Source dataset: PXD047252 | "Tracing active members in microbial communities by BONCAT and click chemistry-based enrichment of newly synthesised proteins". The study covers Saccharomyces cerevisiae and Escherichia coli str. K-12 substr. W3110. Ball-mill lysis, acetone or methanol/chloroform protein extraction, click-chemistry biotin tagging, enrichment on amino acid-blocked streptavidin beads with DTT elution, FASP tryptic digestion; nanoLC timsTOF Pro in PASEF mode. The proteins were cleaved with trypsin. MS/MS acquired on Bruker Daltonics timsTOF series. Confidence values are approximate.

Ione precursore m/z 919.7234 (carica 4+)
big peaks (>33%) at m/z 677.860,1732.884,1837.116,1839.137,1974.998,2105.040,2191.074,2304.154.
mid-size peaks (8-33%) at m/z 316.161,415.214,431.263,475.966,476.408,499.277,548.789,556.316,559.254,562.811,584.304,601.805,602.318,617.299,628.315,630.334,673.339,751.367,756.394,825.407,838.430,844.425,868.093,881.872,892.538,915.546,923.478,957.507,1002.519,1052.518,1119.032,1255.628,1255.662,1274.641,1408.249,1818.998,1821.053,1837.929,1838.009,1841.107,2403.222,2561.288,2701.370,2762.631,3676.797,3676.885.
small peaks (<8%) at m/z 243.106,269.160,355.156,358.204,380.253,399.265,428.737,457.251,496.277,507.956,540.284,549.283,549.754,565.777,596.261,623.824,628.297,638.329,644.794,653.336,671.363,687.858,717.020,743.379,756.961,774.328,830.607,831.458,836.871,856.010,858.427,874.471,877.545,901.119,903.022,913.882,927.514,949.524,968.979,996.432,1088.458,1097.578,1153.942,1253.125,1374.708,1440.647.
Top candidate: AMLQDIATLTGGTVISEEIGMELEKATLEDLGQAK - good
Modified residues: none | Monoisotopic mass: 3674.8634 Da | Source protein: Chaperonin GroEL (groEL, P0A6F7)
Ions assigned:
838.430: y15++
1732.884: y16+
923.478: y17++
1974.998: y18+
1052.518: y19++
2191.074: y20+
2304.154: y21+
2403.222: y22+
2561.288: y24+
559.254: b5+
743.379: b7+
844.425: b8+
957.507: b9+
858.427: y16-NH3++
2701.370: y26-H2O+
1097.578: b11-H2O+
1255.628: b13-H2O+
415.214: internal ATLE